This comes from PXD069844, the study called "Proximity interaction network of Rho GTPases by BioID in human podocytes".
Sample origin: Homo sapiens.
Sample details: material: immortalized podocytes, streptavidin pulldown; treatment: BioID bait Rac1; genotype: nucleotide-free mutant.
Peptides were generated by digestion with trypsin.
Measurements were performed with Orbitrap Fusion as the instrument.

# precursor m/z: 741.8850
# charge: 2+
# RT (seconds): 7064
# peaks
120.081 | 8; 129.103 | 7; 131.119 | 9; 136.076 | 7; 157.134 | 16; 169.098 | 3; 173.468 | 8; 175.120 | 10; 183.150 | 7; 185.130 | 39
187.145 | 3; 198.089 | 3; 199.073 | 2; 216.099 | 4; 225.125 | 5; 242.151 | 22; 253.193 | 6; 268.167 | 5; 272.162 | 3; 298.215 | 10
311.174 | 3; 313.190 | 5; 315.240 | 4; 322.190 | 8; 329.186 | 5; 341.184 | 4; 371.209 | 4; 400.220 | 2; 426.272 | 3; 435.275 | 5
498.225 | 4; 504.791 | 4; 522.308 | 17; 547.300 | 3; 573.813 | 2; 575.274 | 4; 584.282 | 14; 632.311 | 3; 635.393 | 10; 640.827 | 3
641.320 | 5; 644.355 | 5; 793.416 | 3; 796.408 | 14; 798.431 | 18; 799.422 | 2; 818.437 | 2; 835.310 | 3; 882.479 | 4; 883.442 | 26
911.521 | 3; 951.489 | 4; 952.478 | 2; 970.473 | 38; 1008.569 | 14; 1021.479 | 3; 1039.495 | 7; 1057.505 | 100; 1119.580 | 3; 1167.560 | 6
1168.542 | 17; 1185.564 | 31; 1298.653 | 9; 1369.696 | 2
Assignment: LALQSSSC(+58.01)LSLFR, confident
Modified residues: carboxymethylation on C8
Calculated monoisotopic mass: 1481.7548 Da
Bonds covered: 12 of 12
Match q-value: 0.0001
Protein match: Nck-associated protein 1 (NCKAP1, Q9Y2A7)
Observed mass: 1481.755 Da
Order not fixed by the main ion series: none
Peak identities: 120.081 [immonium F] | 157.134 [a2] | 175.120 [y1] | 185.130 [b2] | 198.089 [QS-H2O internal] | 216.099 [QS internal] | 242.151 [LQ internal] | 298.215 [b3] | 311.174 [LQS-H2O internal] | 313.190 [ALQ internal] | 322.190 [y2] | 329.186 [LQS internal] | 400.220 [ALQS internal] | 426.272 [b4] | 435.275 [y3] | 522.308 [y4] | 584.282 [y10-H2O++] | 635.393 [y5] | 640.827 [y11-H2O++] | 641.320 [y11-NH3++] | 796.408 [y6] | 883.442 [y7] | 970.473 [y8] | 1039.495 [y9-H2O] | 1057.505 [y9] | 1167.560 [y10-H2O] | 1168.542 [y10-NH3] | 1185.564 [y10] | 1298.653 [y11] | 1369.696 [y12]
Apparently also in the isolation window: ASPSPTDPVVPAVPIGPPPAGFR (3+), giving 547.300 [y5] | 644.355 [y6] | 798.431 [y8] | 911.521 [y9] | 951.489 [b10] | 1008.569 [y10] | 1119.580 [b12]